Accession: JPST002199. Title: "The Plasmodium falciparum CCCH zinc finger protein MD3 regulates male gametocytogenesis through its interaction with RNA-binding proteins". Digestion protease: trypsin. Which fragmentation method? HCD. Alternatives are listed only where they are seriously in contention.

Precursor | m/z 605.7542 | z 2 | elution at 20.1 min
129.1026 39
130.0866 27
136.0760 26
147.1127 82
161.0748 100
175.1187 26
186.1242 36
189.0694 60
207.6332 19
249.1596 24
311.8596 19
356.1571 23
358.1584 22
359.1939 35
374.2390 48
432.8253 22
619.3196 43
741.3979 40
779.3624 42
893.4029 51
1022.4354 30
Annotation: y1 at 147.11, y3 at 374.24, y5 at 619.32, y6 at 779.36, y7 at 893.40, y8 at 1022.44, b2 at 189.07, y1-H2O at 129.10, y1-NH3 at 130.09, a2 at 161.07
Best candidate: GMENC[Carbamidomethyl]NMNIK [firm, 99%]
Formula: C46H79N15O17S3
Backbone bonds with an ion: 6 of 9
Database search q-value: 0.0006
Measured neutral mass: 1209.494 Da
Order taken from the database: G1-M2, N6-M7, N8-I9